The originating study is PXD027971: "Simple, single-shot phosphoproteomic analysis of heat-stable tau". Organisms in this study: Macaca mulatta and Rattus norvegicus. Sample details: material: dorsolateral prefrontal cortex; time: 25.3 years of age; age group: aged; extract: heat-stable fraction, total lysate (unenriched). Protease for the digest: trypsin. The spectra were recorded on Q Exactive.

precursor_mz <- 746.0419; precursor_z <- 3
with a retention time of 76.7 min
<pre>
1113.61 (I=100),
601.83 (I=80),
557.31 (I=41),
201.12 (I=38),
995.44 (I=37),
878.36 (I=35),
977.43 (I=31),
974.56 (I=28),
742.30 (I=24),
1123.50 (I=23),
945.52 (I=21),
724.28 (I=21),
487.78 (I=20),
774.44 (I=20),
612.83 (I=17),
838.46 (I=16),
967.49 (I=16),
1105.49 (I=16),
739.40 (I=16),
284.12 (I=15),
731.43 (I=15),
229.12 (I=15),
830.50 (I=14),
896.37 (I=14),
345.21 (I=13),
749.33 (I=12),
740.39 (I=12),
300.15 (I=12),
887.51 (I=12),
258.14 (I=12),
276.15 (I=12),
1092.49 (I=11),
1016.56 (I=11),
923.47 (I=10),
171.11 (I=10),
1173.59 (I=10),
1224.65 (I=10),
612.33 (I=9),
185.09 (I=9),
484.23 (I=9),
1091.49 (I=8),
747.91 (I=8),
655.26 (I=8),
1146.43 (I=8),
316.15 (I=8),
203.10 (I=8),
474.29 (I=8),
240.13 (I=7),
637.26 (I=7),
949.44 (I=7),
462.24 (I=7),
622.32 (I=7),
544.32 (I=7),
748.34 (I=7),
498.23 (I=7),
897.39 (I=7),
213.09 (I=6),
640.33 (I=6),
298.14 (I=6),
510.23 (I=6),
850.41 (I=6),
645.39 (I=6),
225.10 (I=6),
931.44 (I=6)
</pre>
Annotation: y2 276.15 | y4 474.29 | y6 731.43 | y7 830.50 | y8 945.52 | y9 1016.56 | y10 1113.61 | y10^2 557.31 | y14^2 747.91 | b6 655.26 | b7 742.30 | b9 896.37 | b10 995.44 | b10^2 498.23 | b11 1123.50 | b18^2 931.44 | y2-H2O 258.14 | y11-NH3 1224.65 | y11-H2O^2 612.33 | y11-NH3^2 612.83 | y14-NH3^2 739.40 | b2-H2O 213.09 | b6-H2O 637.26 | b7-H2O 724.28 | b9-H2O 878.36 | b10-H2O 977.43 | b11-H2O 1105.49 | a2 203.10 | SP internal 185.09 | EV-CO internal 201.12 | HS internal 225.10 | EV internal 229.12 | PAD internal 284.12 | PADVKE internal 640.33
Ranked matches: {"ETGTEHSPGVQPADVKEVVEK": "99%"}
Molecular formula: C95H154N26O36 | Intensity explained: 62% | Bonds covered: 12 of 20 | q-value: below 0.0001 | Observed mass: 2235.104 Da | Residues whose order the peaks leave open: E1-H6, P8-G9, K16-E17, E20-K21